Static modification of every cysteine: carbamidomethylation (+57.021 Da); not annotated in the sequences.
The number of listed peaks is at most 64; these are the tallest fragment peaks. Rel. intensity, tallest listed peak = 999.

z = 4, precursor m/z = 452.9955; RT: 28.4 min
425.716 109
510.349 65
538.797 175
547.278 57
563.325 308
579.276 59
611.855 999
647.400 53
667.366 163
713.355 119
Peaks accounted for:
ion	m/z
y(4)	510.349
y(9)++	563.325
y(10)++	611.855
y(5)	647.400
y(11)-H2O++	667.366
int PPMHLH	713.355
Suggested sequence: DVAATEPPMHLHHLLK - good
Mods: none
Elemental formula: C81H129N23O22S
Calculated monoisotopic mass: 1807.9403 Da
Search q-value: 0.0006

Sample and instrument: The sample was sourced from Arabidopsis thaliana. Recorded for this sample: strain: Col-0; time: 2.5 weeks growth; medium: soil, 16 hour photoperiod. The proteins were cleaved with trypsin. Note that the instrument was Q Exactive.